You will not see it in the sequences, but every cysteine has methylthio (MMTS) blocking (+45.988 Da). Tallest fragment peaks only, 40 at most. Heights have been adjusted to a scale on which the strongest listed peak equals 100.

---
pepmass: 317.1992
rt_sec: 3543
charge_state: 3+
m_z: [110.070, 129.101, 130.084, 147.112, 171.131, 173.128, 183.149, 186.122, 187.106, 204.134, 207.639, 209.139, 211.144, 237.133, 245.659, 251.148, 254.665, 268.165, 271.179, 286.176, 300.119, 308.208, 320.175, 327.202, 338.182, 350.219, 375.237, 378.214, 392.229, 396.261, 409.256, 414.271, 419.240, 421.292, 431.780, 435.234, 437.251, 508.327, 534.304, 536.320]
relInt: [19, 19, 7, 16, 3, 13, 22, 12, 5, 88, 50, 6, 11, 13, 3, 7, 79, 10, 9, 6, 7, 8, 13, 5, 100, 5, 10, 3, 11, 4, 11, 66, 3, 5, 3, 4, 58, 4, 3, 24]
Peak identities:
- y1+ +K, 147.112
- y2+ +G, 204.134
- y4+ +PL, 414.271
- y4++, 207.639
- y7++ +HVV, 375.237
- y8++ +L, 431.780
- b3+ +SLH, 338.182
- b4+ +V, 437.251
- b5+ +V, 536.320
- y1-H2O+, 129.101
- y1-NH3+, 130.084
- y2-H2O+, 186.122
- y2-NH3+, 187.106
- y4-H2O+, 396.261
- b3-H2O+, 320.175
- b4-H2O+, 419.240
- a2+, 173.128
- a4+, 409.256
- a5+, 508.327
- internal PL-CO, 183.149
- internal HV-CO, 209.139
- internal PL, 211.144
- internal HV, 237.133
- internal LH, 251.148
- internal PLG, 268.165
- internal LHV, 350.219
- immonium H, 110.070
Candidate sequences:
#1 SLHVVPLGK 0.50
#2 SLHVVPIGK 0.50

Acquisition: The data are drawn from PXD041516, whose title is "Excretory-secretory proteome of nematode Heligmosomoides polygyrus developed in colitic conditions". The sample material stems from Heligmosomoides polygyrus bakeri. Sample details: material: excretory-secretory products; time: L4 stage (6 days post infection). enzyme=trypsin. Recorded on LTQ Orbitrap Elite.